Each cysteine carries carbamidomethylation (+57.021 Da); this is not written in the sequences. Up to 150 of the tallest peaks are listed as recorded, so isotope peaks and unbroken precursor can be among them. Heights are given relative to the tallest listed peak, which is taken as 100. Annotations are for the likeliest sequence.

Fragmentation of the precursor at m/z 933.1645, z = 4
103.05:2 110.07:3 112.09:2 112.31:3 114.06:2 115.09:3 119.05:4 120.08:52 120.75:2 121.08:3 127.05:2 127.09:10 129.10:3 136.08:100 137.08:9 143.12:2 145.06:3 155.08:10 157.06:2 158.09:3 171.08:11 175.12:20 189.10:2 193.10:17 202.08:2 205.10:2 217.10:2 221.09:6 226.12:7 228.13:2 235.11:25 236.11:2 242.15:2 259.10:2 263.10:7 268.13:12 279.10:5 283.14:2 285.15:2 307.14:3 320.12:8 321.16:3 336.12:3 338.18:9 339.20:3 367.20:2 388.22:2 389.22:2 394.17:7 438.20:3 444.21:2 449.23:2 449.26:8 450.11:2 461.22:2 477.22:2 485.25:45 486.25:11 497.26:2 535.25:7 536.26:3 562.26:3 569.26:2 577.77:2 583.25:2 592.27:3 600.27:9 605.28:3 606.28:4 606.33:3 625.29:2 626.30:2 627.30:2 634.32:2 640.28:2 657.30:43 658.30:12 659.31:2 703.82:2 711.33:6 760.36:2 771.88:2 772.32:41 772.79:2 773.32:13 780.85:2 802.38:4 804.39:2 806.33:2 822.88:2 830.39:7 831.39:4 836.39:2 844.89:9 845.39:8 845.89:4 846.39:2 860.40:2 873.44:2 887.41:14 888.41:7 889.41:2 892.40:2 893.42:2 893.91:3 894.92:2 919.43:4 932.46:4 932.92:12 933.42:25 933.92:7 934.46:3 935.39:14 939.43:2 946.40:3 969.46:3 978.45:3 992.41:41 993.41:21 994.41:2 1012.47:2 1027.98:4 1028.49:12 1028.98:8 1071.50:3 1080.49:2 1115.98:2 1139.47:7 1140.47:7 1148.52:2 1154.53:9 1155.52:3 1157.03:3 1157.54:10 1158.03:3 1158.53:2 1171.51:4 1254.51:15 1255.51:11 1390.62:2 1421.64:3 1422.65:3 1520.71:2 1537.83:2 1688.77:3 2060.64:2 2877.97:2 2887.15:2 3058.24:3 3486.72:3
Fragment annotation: 175.12 y1 +R, 338.18 y2 +Y, 485.25 y3 +F, 600.27 y4 +D, 657.30 y5 +G, 772.32 y6 +D, 935.39 y7 +Y, 992.41 y8 +G, 1139.47 y9 +F, 1254.51 y10 +D, 155.08 b2 +GP, 283.14 b3 +Q, 477.22 b5 +GH, 605.28 b6 +Q, 830.39 b9 +GPA, 887.41 b10 +G, 444.21 b10++, 1154.53 b13 +PP[Oxidation]G, 577.77 b13++, 626.30 b14++ +P, 1421.64 b16 +P[Oxidation]G, 711.33 b16++, 1688.77 b19 +P[Oxidation]PG, 844.89 b19++, 893.42 b20++ +P, 978.45 b22++ +P[Oxidation]G, 1027.98 b23++ +V, 1071.50 b24++ +S, 1157.03 b27++ +GGG, 158.09 y1-NH3, 321.16 y2-NH3, 583.25 y4-NH3, 640.28 y5-NH3, 1080.49 b12-NH3, 836.39 b19-NH3++, 969.46 b22-H2O++, 1148.52 b27-NH3++, 127.09 a2, 449.23 a5, 127.05 internal-SG-H2O, 145.06 internal-SG, 171.08 internal-P[Oxidation]G, 193.10 internal-GY-CO, 202.08 internal-SGG, 205.10 internal-FG, 221.09 internal-GY, 226.12 internal-PQ, 235.11 internal-DF-CO, 259.10 internal-SGGG, 263.10 internal-DF, 268.13 internal-GPP[Oxidation], 279.10 internal-YD, 320.12 internal-DFG, 336.12 internal-GYD, 367.20 internal-PP[Oxidation]GV, 438.20 internal-P[Oxidation]GPP[Oxidation]G, 535.25 internal-PP[Oxidation]GPP[Oxidation]G, 110.07 imm. H, 112.09 imm. R-NH3, 120.08 imm. F, 136.08 imm. Y, 121.08 imm. F isotope, 137.08 imm. Y isotope, 236.11 internal-DF-CO isotope, 486.25 y3 isotope, 536.26 internal-PP[Oxidation]GPP[Oxidation]G isotope, 658.30 y5 isotope, 659.31 y5 2nd isotope, 773.32 y6 isotope, 831.39 b9 isotope, 845.39 b19++ isotope, 845.89 b19++ 2nd isotope, 888.41 b10 isotope, 889.41 b10 2nd isotope, 993.41 y8 isotope, 994.41 y8 2nd isotope, 1140.47 y9 isotope, 1255.51 y10 isotope, 1422.65 b16 isotope
Proposed peptides: {"GPQGHQGPAGPP[Oxidation]GPP[Oxidation]GP[Oxidation]PGPP[Oxidation]GVSGGGYDFGYDGDFYR": 0.35, "GPQGHQGPAGP[Oxidation]PGPP[Oxidation]GPP[Oxidation]GPP[Oxidation]GVSGGGYDFGYDGDFYR": 0.35, "none of these": 0.30}
The doubt is over which residue is modified.

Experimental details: Sampled organism(s): Homo sapiens. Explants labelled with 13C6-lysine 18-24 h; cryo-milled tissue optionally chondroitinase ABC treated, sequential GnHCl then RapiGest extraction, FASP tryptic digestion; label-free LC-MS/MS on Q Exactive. Sample details: material: normal palmar fascia explant tissue; clinical group: normal (carpal tunnel surgery control). Protein cleavage by trypsin. The mass spectrometer used for acquisition was Q Exactive.